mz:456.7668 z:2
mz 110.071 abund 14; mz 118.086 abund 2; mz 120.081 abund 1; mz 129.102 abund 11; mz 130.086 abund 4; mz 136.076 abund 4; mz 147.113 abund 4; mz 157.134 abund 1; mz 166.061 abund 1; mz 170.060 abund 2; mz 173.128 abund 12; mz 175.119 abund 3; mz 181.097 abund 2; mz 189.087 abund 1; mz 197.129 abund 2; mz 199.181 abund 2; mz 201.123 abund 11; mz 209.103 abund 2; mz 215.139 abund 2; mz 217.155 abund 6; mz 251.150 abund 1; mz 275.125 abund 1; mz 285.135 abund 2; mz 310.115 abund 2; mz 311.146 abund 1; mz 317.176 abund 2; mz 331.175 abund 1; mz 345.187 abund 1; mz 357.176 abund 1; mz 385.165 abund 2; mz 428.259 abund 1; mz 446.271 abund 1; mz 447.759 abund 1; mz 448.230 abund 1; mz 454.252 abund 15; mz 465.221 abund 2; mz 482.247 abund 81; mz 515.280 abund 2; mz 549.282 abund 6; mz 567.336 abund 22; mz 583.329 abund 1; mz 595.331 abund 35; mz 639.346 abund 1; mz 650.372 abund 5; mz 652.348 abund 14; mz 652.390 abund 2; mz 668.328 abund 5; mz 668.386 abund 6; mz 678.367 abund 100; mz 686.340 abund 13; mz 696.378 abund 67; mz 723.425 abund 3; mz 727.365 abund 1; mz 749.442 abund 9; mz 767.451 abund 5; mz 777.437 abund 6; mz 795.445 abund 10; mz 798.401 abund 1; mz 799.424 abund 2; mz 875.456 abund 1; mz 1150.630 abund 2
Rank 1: RTSHITVV (prob. 0.98)
PTMs: none | Precursor neutral mass: 911.519 Da | Specificity: one end was not made by the enzyme
Marked peaks: 110.071 is H immonium, 118.086 is y(1)+, 173.128 is int TV-CO, 189.087 is int TS, 197.129 is int IT-H2O, 201.123 is int TV, 215.139 is int IT, 217.155 is y(2)+, 251.150 is int HI, 345.187 is b(3)+, 447.759 is precursor-H2O++, 454.252 is a(4)+, 465.221 is b(4)-NH3+, 482.247 is b(4)+, 567.336 is a(5)+, 595.331 is b(5)+, 668.386 is a(6)+, 678.367 is b(6)-H2O+, 696.378 is b(6)+, 767.451 is a(7)+, 777.437 is b(7)-H2O+, 795.445 is b(7)+

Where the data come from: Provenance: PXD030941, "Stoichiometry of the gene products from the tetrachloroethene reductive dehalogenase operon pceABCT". The protein sample was treated with trypsin for digestion. What were the spectra measured on? Orbitrap Exploris 480.